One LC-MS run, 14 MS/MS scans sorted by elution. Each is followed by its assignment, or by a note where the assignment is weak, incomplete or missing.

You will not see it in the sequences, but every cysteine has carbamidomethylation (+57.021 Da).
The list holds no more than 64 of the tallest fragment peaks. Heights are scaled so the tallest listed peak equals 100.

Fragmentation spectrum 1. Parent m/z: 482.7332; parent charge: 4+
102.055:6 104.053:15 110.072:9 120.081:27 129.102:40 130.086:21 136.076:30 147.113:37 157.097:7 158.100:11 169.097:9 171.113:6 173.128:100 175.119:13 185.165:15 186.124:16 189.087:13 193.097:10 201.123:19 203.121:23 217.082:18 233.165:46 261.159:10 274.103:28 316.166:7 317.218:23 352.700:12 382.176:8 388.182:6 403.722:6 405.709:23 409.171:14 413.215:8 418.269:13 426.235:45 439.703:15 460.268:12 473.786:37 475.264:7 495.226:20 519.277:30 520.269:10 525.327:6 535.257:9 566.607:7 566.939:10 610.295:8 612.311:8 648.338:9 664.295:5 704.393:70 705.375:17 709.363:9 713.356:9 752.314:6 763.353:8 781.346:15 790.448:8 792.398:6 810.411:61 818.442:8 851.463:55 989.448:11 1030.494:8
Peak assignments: 203.121: a2, 495.226: y9^2, 104.053: imm. M, 175.119: y1, 989.448: y9, 520.269: y4, 566.939: y16^3 M+1, 110.072: imm. H, 763.353: y7, 382.176: y7^2, 566.607: y16^3, 102.055: imm. E
Likeliest peptide: MVSQSHAVVPEGADKGCR (90%)
Source protein: Macrophage mannose receptor 1 (Mrc1, Q61830)
Likely co-fragmented peptide: SLSEGYPTAQHEK, 3+, precursor 482.90. Ions: 147.113: y1, 201.123: b2, 413.215: y3, 612.311: y5, 713.356: y6, 810.411: y7, 1030.494: y9

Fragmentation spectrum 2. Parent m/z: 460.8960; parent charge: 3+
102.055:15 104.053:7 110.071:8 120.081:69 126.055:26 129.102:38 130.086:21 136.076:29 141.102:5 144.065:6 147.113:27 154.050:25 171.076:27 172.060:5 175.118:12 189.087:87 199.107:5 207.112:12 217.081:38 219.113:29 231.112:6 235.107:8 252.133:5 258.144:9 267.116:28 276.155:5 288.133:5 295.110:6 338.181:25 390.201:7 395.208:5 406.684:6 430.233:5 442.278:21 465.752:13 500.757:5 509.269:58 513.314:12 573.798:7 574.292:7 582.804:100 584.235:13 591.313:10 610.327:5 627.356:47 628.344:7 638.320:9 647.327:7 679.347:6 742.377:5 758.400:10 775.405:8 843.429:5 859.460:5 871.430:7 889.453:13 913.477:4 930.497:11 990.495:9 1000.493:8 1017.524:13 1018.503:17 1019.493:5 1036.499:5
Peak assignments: 582.804: y10^2, 189.087: a2, 120.081: imm. F, 509.269: y9^2, 129.102: y1-H2O, 217.081: b2, 147.113: y1, 130.086: y1-NH3, 102.055: imm. E, 1017.524: y9, 465.752: y8^2, 207.112: int. FS-CO, 930.497: y8, 258.144: y2-H2O, 638.320: y11-H2O^2, 235.107: int. FS, 1000.493: y9-NH3, 647.327: y11^2, 573.798: y10-H2O^2, 574.292: y10-NH3^2, 390.201: y3, 500.757: y9-NH3^2, 859.460: y7, 430.233: y7^2, 276.155: y2, 913.477: y8-NH3
Likeliest peptide: SEFSALRAENEK (99%)
Source protein: Mitochondrial calcium uniporter regulator 1 (Mcur1, Q9CXD6)
Likely co-fragmented peptide: YMNAPLGR, 2+, precursor 461.23. Ions: 175.118: y1, 295.110: b2, 442.278: y4, 513.314: y5, 627.356: y6, 758.400: y7

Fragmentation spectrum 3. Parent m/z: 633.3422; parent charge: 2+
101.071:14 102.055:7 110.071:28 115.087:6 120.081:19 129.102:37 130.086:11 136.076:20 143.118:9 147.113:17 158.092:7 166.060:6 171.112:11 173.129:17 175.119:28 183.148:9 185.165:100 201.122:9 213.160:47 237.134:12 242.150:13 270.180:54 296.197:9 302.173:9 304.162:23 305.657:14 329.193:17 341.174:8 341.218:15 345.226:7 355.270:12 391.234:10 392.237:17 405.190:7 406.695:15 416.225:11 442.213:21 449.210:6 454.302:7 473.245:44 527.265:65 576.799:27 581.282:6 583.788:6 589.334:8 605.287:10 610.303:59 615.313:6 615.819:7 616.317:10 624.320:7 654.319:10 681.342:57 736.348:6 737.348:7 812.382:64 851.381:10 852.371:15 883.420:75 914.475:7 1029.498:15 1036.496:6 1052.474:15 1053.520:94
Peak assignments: 185.165: a2, 1053.520: y11, 883.420: y9, 527.265: y11^2, 812.382: y8, 610.303: y6, 681.342: y7, 270.180: b3, 213.160: b2, 473.245: y5, 175.119: y1, 110.071: imm. H, 576.799: y12^2, 442.213: y9^2, 329.193: y3, 406.695: y8^2, 341.218: int. VGLA, 305.657: y6^2, 242.150: int. GLA, 416.225: y4, 171.112: int. GL, 143.118: int. GL-CO, 341.174: y7^2, 158.092: y1-NH3, 454.302: b5, 1036.496: y11-NH3
Likeliest peptide: LVGLAMAHGSPGR (99%)
Source protein: Retinol dehydrogenase 13 (Rdh13, Q8CEE7)

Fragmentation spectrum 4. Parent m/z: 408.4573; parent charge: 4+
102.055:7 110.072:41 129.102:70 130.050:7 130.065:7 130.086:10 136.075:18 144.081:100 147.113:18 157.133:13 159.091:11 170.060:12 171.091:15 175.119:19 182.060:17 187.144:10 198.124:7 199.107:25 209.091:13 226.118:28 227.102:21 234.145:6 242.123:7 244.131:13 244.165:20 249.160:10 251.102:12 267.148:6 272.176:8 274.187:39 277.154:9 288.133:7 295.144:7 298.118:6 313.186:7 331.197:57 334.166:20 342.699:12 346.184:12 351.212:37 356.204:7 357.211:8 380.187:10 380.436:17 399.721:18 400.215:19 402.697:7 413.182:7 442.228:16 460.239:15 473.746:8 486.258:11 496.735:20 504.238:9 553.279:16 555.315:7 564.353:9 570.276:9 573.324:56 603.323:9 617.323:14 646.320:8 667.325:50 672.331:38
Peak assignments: 667.325: y6, 110.072: imm. H, 334.166: y6^2, 496.735: y9^2, 175.119: y1, 380.436: y13^4 M+1, 553.279: y10^2, 346.184: y3, 159.091: imm. W, 380.187: y13^4, 570.276: y5, 473.746: b8-H2O^2, 646.320: y11^2, 402.697: y7^2, 102.055: imm. E, 242.123: y4^2
Likeliest peptide: LPEWLSTHPSHGNR (99%)
Source protein: Metalloendopeptidase OMA1, mitochondrial (Oma1, Q9D8H7)

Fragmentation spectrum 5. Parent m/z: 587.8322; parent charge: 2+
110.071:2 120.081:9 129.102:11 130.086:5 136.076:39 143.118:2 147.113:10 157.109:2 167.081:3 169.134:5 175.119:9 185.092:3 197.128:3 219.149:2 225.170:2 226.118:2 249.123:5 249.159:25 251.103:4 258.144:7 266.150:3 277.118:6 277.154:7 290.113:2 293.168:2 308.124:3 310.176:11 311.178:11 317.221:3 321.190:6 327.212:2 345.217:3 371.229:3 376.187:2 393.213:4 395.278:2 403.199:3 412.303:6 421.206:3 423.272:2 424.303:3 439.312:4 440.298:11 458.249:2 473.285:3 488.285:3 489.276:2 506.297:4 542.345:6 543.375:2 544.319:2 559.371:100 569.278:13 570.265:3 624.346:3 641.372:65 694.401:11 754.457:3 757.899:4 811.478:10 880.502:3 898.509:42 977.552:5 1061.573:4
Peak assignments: 641.372: y6, 898.509: y9, 136.076: imm. Y, 249.159: a2, 811.478: y8, 175.119: y1, 277.154: b2, 258.144: int. SGL, 321.190: y6^2, 251.103: int. YS, 1061.573: y10, 393.213: a4, 308.124: int. YSG, 624.346: y6-NH3, 403.199: b4-H2O, 754.457: y7, 421.206: b4, 473.285: y4, 880.502: y9-H2O, 544.319: y5, 290.113: int. YSG-H2O, 157.109: y1-H2O, 226.118: int. PAG
Likeliest peptide: LYSGLPAGIQR (99%)
Source protein: Mitochondrial brown fat uncoupling protein 1 (Ucp1, P12242)

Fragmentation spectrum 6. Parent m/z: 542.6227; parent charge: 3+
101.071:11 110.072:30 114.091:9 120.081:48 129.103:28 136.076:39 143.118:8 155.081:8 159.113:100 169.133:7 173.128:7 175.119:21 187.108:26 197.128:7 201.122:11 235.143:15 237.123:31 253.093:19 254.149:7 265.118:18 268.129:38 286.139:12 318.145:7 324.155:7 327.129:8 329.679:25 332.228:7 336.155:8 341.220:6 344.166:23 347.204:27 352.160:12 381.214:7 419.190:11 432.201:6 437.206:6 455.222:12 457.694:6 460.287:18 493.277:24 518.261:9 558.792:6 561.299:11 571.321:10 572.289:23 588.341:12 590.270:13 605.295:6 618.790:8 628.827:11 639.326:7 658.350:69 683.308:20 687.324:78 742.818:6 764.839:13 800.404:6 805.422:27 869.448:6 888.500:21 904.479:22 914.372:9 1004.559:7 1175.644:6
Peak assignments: 159.113: a2, 658.350: y7, 120.081: imm. F, 136.076: imm. Y, 129.103: y1-H2O, 805.422: y8, 187.108: b2, 329.679: y7^2, 493.277: y10-H2O^2, 904.479: y9, 455.222: int. PGGDK, 561.299: y6, 327.129: int. PGGD, 336.155: int. TYA, 318.145: int. TYA-H2O, 332.228: y3, 1175.644: y12, 437.206: int. TYAT, 605.295: b6-H2O
Likeliest peptide: SVTYATVVFPGGDKGK (90%)
Source protein: Trem-like transcript 1 protein (Treml1, Q8K558)

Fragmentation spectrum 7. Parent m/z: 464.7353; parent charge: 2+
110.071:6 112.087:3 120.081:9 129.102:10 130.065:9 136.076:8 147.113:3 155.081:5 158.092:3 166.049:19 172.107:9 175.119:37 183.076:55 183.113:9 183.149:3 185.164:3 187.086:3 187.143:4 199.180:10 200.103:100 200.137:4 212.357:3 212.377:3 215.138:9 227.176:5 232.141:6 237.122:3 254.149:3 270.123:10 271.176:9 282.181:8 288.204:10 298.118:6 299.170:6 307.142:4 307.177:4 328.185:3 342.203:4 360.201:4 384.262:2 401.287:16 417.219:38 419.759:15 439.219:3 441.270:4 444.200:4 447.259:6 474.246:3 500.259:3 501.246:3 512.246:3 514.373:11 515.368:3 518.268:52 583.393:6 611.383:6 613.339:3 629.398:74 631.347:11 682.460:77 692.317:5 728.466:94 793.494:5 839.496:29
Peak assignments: 518.268: y5, 417.219: y4, 175.119: y1, 631.347: y6, 270.123: a2, 232.141: y2, 298.118: b2, 360.201: y3, 307.177: y6-H2O^2, 512.246: b4, 158.092: y1-NH3, 613.339: y6-H2O, 500.259: y5-H2O, 501.246: y5-NH3, 112.087: imm. R-NH3
Likeliest peptide: [Gln->pyro-Glu]-QWLTGQGR (99%)
Source protein: Protein 4.2 (Epb42, P49222)

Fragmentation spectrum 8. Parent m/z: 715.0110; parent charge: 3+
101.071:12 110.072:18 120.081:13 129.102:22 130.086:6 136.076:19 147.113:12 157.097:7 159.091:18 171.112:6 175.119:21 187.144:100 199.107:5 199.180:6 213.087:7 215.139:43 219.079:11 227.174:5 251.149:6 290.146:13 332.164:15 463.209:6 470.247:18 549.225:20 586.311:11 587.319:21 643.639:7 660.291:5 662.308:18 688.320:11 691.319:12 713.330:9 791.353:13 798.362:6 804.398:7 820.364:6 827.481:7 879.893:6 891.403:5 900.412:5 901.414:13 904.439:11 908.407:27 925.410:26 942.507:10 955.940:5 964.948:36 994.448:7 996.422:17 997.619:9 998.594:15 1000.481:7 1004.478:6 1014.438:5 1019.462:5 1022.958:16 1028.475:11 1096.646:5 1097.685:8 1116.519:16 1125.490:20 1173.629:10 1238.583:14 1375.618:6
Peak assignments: 187.144: a2, 215.139: b2, 964.948: y17^2, 908.407: y16^2, 925.410: y8, 175.119: y1, 587.319: b6-H2O, 1125.490: y10, 136.076: imm. Y, 110.072: imm. H, 470.247: y4, 1238.583: y11, 101.071: imm. Q, 688.320: y12^2, 713.330: y6, 213.087: int. PD, 463.209: y8^2, 798.362: y14^2, 879.893: y15^2, 199.180: int. LL-CO, 251.149: int. HL, 171.112: int. LG, 227.174: int. LL, 955.940: y17-H2O^2
Likeliest peptide: TLLGYGYHLEAPDQDHASR (99%)
Source protein: Ryanodine receptor 2 (Ryr2, E9Q401)

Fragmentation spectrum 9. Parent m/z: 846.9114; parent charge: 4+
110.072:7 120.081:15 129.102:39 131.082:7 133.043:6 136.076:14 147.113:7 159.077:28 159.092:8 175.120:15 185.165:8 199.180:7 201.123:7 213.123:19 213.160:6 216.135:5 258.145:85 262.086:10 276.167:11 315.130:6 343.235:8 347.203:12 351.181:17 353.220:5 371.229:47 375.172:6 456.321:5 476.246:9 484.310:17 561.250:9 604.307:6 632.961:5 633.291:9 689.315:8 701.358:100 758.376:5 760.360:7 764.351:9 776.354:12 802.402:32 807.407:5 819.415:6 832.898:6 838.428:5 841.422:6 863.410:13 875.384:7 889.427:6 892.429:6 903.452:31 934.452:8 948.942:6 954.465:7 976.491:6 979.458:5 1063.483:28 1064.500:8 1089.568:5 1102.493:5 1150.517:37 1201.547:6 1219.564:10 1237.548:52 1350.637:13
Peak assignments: 701.358: y6, 258.145: b3, 1237.548: y11, 371.229: b4, 1150.517: y10, 802.402: y7, 903.452: y8, 1063.483: y9, 159.077: b2, 351.181: y6^2, 484.310: b5, 120.081: imm. F, 175.120: y1, 1350.637: y12, 347.203: y3, 276.167: y2, 262.086: int. NM[Oxidation], 561.250: int. PGCFV, 476.246: y4, 343.235: a4, 185.165: int. VL-CO, 201.123: int. IS, 131.082: a2, 133.043: imm. C(cam), 375.172: int. INM[Oxidation], 604.307: y5, 315.130: int. AGAD, 213.160: int. VL, 456.321: a5, 353.220: b4-H2O, 216.135: int. SK
Likeliest peptide: SAVLISSKPGCFVAGADINM[Oxidation]LSSCTTPQEATR (98%)
Source protein: Trifunctional enzyme subunit alpha, mitochondrial (Hadha, Q8BMS1)

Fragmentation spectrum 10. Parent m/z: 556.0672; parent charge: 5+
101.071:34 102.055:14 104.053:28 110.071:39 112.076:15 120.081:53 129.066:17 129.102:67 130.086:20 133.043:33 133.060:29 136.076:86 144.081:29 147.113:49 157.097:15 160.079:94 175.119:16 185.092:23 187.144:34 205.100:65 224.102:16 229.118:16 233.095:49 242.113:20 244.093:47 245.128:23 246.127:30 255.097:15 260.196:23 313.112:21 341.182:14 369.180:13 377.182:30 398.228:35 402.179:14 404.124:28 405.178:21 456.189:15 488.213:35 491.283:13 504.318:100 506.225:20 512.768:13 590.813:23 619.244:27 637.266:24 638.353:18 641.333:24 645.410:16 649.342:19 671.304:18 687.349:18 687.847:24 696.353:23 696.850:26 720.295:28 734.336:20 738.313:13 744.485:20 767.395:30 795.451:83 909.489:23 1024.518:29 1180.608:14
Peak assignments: 504.318: y4, 136.076: imm. Y, 795.451: y7, 129.102: y1-H2O, 205.100: a2, 120.081: imm. F, 233.095: b2, 147.113: y1, 244.093: int. DQ, 110.071: imm. H, 398.228: y7^2, 101.071: imm. Q, 133.043: imm. C(cam), 1024.518: y9, 404.124: int. DQC, 104.053: imm. M, 720.295: b7-H2O, 696.850: y13-NH3^2, 637.266: b6, 641.333: y12^2, 260.196: y2, 245.128: int. PF, 909.489: y8, 590.813: y11^2, 696.353: y13-H2O^2, 185.092: int. PS, 405.178: int. PSGY, 506.225: int. PSGYT, 130.086: y1-NH3, 242.113: int. PSG, 649.342: int. PGHPFI, 224.102: int. PSG-H2O, 229.118: int. LD, 157.097: int. GV, 456.189: b5-H2O, 1180.608: y11, 402.179: int. QCI, 738.313: b7, 512.768: y9^2
Likeliest peptide: MTPSGYTLDQCIQTGVDNPGHPFIK (90%)
Source protein: Creatine kinase S-type, mitochondrial (Ckmt2, Q6P8J7)

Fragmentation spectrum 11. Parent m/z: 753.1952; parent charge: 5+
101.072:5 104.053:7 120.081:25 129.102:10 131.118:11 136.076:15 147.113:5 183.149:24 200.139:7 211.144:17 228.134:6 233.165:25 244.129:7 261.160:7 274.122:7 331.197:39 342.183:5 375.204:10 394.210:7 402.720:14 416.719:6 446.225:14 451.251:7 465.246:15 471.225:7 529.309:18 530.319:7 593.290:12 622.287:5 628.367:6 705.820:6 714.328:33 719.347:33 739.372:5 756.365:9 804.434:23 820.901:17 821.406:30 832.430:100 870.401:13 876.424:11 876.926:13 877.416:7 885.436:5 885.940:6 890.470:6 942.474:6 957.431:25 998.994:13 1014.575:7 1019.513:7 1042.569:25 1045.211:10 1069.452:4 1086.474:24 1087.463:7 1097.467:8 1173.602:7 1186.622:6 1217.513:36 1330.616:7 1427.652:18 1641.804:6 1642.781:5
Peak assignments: 331.197: y6^2, 821.406: y15-H2O^2, 136.076: imm. Y, 129.102: y1-H2O, 274.122: b2, 885.940: y16-NH3^2, 1186.622: y11, 1641.804: y15-H2O, 147.113: y1, 101.072: imm. Q, 885.436: y16-H2O^2
Likeliest peptide: LCSGVLGTVVHGKVLQYYQESEKPEELGSVTVQK (60%)
Likely co-fragmented peptide: YREVNGLPIMESNYFDPSK, 3+, precursor 753.70. Ions: 446.225: y4, 593.290: y5, 719.347: b6, 832.430: b7, 870.401: y7, 957.431: y8, 1042.569: b9, 1086.474: y9, 1173.602: b10, 1217.513: y10, 1427.652: y12

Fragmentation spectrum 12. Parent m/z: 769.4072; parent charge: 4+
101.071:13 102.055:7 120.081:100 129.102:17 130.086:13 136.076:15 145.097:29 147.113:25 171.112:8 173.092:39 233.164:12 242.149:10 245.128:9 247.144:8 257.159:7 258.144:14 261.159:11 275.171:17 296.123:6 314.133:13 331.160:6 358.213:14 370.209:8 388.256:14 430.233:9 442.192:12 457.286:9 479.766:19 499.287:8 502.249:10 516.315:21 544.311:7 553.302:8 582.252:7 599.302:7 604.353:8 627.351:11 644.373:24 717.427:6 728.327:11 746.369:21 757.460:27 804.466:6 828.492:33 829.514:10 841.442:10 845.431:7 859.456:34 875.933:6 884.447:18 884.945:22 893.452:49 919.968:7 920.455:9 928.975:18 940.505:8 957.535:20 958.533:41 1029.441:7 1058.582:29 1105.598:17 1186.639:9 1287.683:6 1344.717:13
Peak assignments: 120.081: imm. F, 893.452: y16^2, 958.533: b9, 173.092: b2, 859.456: b8, 828.492: y7, 145.097: a2, 1058.582: y9, 757.460: y6, 147.113: y1, 644.373: y5, 884.945: y16-NH3^2, 746.369: b7, 516.315: y4, 957.535: y8, 928.975: y17^2, 884.447: y16-H2O^2, 129.102: y1-H2O, 1105.598: b10, 275.171: y2, 388.256: y3, 358.213: int. PFI, 258.144: y2-NH3, 101.071: imm. Q, 130.086: y1-NH3, 1344.717: y12, 314.133: int. PTD, 442.192: int. PTDQ, 233.164: int. FI-CO, 261.159: int. FI, 627.351: y5-NH3, 502.249: b5, 841.442: b8-H2O, 242.149: int. LQ, 1186.639: y10, 245.128: int. PF, 920.455: y17-NH3^2, 940.505: b9-H2O, 370.209: int. LQQ, 499.287: y4-NH3, 604.353: int. PFIVF, 247.144: int. VF, 599.302: b6, 257.159: y2-H2O, 919.968: y17-H2O^2, 102.055: imm. E, 296.123: int. PTD-H2O, 331.160: int. TQT, 1287.683: y11
Likeliest peptide: TAELSPFIVFIAPTDQGTQTEALQQLQK (99%)
Source protein: 55 kDa erythrocyte membrane protein (Mpp1, P70290)

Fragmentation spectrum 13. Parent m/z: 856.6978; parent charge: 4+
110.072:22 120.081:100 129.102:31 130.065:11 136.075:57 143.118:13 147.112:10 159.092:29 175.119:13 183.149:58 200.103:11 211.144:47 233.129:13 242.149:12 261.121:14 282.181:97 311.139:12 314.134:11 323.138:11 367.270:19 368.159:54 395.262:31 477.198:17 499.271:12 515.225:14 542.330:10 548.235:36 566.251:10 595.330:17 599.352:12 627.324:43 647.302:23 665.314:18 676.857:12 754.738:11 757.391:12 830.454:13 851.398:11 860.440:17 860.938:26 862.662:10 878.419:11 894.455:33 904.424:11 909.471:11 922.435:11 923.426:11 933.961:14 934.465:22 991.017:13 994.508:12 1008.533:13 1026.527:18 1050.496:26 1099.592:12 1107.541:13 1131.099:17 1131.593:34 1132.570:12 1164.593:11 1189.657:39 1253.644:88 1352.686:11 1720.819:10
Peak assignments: 120.081: imm. F, 282.181: int. PLA, 1253.644: y10, 183.149: int. IP-CO, 136.075: imm. Y, 368.159: int. FGY, 211.144: int. IP, 627.324: y10^2, 548.235: b5-H2O, 1131.593: y19^2 M+1, 894.455: y7, 129.102: y1-H2O, 395.262: int. IPLA, 159.092: imm. W, 1050.496: b10, 860.938: y14^2 M+1, 647.302: b6-H2O, 110.072: imm. H, 934.465: y15^2 M+1, 665.314: b6, 595.330: y10-CH4SO^2, 860.440: y14^2, 477.198: b4-H2O, 1131.099: y19^2, 515.225: int. FGYF, 261.121: int. PY, 933.961: y15^2, 233.129: int. PY-CO, 599.352: int. PLALFG, 676.857: y11^2, 757.391: y6, 242.149: int. AGI, 311.139: int. YF, 922.435: b8, 904.424: b8-H2O, 851.398: b7, 314.134: b3-H2O, 200.103: int. AAG, 147.112: y1, 566.251: b5, 542.330: int. PLALF
Likeliest peptide: ETTYAVWAAGIPLALFGYFVPYVHLM[Oxidation]NHVK (90%)
Source protein: Monocarboxylate transporter 10 (Slc16a10, Q3U9N9)

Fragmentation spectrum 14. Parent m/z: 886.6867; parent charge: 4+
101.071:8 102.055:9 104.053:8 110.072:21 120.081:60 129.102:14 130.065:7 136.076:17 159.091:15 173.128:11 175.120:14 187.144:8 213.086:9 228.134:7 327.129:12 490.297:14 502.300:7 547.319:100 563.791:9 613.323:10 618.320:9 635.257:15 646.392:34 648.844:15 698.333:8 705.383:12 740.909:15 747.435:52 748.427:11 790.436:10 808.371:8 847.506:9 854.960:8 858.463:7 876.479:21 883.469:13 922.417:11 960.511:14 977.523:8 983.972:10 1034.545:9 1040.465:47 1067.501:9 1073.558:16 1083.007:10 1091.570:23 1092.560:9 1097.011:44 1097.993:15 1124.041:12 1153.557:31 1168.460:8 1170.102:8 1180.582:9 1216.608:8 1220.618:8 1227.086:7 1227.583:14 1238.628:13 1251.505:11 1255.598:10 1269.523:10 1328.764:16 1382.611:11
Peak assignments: 547.319: y5, 120.081: imm. F, 747.435: y7, 1040.465: b18^2, 1097.011: b19^2, 646.392: y6, 1153.557: b20^2, 1091.570: y11, 110.072: imm. H, 876.479: y8, 1073.558: y11-H2O, 635.257: b11^2, 490.297: y4, 960.511: y9-NH3, 175.120: y1, 1227.583: b21^2 M+1, 1238.628: y12, 1382.611: b12, 922.417: b8, 1251.505: b11-H2O, 1269.523: b11, 1255.598: b22^2, 1034.545: y10, 213.086: int. DP, 102.055: imm. E, 1168.460: b10, 977.523: y9, 808.371: b7, 1220.618: y12-H2O, 101.071: imm. Q, 104.053: imm. M, 858.463: y16^2, 228.134: int. NL, 1227.086: b21^2
Likeliest peptide: [Gln->pyro-Glu]-QDPLSHFNMDTLLMTTHNLLFGGTETVGTTLR (99%)
Source protein: Cytochrome P450 2F2 (Cyp2f2, P33267)

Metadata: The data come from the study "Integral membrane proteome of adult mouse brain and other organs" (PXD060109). Source species: Mus musculus. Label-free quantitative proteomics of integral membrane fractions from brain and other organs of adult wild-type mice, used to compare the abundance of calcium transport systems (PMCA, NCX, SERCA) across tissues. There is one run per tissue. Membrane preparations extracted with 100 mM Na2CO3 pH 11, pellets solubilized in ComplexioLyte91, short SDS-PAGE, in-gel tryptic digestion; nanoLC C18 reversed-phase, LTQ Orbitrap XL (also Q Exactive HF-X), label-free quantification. Conditions of this sample: genotype: wild type; material: heart; extract: integral membrane fraction (carbonate-extracted); time: adult. Digestion of the proteins employed trypsin.